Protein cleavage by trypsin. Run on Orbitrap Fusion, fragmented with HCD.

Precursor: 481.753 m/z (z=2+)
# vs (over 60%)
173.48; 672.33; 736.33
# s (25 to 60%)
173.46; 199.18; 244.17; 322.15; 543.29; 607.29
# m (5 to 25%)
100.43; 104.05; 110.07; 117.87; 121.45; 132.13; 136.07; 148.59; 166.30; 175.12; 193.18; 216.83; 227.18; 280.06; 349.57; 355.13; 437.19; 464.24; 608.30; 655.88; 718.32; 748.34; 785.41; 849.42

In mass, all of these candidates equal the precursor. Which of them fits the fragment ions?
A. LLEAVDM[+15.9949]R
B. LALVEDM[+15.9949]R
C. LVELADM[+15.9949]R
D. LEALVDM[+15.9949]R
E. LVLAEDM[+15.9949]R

Best fit: A
Matched b and y ions stand at 6 for A, 4 for B, 4 for C, 4 for D and 4 for E.

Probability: 0.99
Assignments: 672.33 y6-CH4SO; 736.33 y6; 607.29 y5; 199.18 a2; 322.15 y2; 543.29 y5-CH4SO; 849.42 y7; 718.32 y6-H2O; 785.41 y7-CH4SO; 227.18 b2; 175.12 y1; 104.05 immonium M